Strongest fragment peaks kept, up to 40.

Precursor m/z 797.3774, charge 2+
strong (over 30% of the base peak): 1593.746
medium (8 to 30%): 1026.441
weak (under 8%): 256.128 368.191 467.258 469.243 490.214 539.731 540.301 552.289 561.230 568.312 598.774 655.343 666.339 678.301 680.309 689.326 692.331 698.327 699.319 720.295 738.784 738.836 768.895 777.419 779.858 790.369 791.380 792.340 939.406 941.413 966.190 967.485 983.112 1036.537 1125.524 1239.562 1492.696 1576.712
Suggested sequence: TPGVNVSFNSGNMNR
Match probability: 0.99
Modifications: none
Theoretical neutral mass: 1592.7365 Da
Error: +2.3 ppm
Cleavages seen: 9 of 14
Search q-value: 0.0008
Measured neutral mass: 1592.740 Da
Cleavage: one end was not made by the enzyme
Order not shown by the fragments: S10-R15
Peak annotations:
y6	678.301
y7	792.340
y8	939.406
y9	1026.441
y10	1125.524
y11	1239.562
y13^2	698.327
y14	1492.696
b3	256.128
b5	469.243
b6	568.312
b7	655.343
y13-H2O^2	689.326
p	1593.746
PGVN internal	368.191

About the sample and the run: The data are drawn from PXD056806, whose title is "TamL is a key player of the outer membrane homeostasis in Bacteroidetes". Material from Flavobacterium johnsoniae was analysed. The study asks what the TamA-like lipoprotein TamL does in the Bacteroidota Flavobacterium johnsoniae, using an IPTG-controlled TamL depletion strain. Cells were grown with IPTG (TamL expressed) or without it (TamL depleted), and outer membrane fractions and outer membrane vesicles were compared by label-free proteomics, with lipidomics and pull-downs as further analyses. Sample conditions: medium: CYE medium. The peptides come from proteins digested with trypsin. The measurements were made on timsTOF Pro.